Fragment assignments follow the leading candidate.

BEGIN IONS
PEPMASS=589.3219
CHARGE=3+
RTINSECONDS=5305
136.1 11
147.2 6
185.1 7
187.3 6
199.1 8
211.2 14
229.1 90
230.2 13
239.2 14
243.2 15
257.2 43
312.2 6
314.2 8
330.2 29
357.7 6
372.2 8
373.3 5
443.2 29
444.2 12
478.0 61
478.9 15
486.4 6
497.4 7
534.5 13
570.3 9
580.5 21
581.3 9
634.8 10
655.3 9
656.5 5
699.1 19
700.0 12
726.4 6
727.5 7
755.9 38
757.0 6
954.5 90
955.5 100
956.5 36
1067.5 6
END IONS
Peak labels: y4 497.4 | y6 655.3 | y7 726.4 | y9 954.5 | y9++ 478.0 | y10 1067.5 | y10++ 534.5 | y12++ 634.8 | y13++ 699.1 | b2 257.2 | b2-H2O 239.2 | a2 229.1
Putative peptide: [Acetyl]-TIIEEAIPMATGPKPR
Confidence: 80%

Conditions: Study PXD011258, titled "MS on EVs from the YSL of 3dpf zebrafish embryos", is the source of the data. The biological source of the sample is Danio rerio. Recorded for this sample: material: extracellular vesicles. The proteins had been digested by trypsin. Fragment spectra were generated by HCD and measured on LTQ Orbitrap. The fragment scans are low resolution (about ±0.5 m/z).